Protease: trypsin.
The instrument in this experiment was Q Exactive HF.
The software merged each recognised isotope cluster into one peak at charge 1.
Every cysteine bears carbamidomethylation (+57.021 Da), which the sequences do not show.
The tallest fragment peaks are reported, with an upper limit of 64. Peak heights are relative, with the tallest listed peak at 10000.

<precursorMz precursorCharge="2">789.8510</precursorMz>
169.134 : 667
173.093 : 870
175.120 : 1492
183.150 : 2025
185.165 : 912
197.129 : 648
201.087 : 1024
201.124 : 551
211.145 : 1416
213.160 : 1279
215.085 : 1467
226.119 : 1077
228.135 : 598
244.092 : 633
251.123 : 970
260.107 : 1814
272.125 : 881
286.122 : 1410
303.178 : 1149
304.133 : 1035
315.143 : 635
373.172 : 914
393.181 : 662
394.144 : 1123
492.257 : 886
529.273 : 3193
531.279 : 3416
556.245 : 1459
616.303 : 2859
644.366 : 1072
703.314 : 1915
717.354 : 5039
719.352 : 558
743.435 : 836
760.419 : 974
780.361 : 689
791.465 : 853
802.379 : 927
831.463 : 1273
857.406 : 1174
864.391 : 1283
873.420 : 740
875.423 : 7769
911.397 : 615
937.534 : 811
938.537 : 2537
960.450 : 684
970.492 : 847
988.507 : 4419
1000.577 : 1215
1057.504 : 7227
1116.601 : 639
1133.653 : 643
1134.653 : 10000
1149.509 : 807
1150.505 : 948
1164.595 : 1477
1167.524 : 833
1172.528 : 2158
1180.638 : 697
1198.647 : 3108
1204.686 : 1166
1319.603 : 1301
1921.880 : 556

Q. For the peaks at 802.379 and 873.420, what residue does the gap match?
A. The residue matching the gap of 71.041 is alanine (A), residue mass 71.037.

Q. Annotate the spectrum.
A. 393.18 -> y3 +MDK, 556.25 -> y4 +Y, 703.31 -> y5 +F, 802.38 -> y6 +V, 873.42 -> y7 +A, 960.45 -> y8 +S, 1057.50 -> y9 +P, 1172.53 -> y10 +D, 1319.60 -> y11 +F, 260.11 -> b3 +GAM

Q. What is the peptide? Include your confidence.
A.
* GAMFDPSAVFYMDK 99%